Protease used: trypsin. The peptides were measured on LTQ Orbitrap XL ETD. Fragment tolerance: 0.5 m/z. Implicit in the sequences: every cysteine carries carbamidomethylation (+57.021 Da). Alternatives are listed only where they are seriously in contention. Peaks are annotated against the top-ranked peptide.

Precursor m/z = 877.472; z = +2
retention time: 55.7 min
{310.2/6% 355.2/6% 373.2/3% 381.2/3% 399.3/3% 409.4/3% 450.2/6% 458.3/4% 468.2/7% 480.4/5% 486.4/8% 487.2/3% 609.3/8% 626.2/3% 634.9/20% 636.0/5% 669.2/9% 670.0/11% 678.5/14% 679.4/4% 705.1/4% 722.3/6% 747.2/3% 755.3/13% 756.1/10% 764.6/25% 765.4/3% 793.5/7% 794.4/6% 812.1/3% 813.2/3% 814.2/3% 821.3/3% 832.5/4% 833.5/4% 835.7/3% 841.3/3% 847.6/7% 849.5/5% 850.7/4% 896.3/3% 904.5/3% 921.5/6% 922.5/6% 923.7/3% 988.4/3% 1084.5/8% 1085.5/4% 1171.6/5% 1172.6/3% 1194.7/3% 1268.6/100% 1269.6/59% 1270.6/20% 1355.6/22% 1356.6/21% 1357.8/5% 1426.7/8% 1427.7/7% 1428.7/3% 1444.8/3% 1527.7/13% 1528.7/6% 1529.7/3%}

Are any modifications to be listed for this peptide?
No.

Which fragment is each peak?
{"y4": 480.4, "y5": 609.3, "y6": 722.3, "y7": 793.5, "y8": 921.5, "y9": 1084.5, "y10": 1171.6, "y11": 1268.6, "y11++": 634.9, "y12": 1355.6, "y12++": 678.5, "y13": 1426.7, "y14": 1527.7, "y14++": 764.6, "b4": 399.3, "b5": 486.4, "b8": 833.5, "b14": 1444.8, "y8-NH3": 904.5, "y12-H2O++": 669.2, "y14-H2O++": 755.3, "b4-H2O": 381.2, "b5-H2O": 468.2, "a5": 458.3, "b5 M+1": 487.2, "y9 M+1": 1085.5, "y10 M+1": 1172.6, "y11 M+1": 1269.6, "y12 M+1": 1356.6, "y14 M+1": 1528.7}

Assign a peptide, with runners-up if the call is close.
IITASPSYQALEGIYK
Match confidence: confident

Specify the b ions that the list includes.
b4, b5, b8 and b14.

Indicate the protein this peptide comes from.
Putative retrotransposon hot spot (RHS) protein (C3747_213g17, A0A2V2VXH5), residues 117 to 132.

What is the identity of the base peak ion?
The signal at m/z 1268.6 corresponds to y11, namely the last 11 residues (PSYQALEGIYK), charge 1+.

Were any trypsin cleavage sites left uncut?
No, none.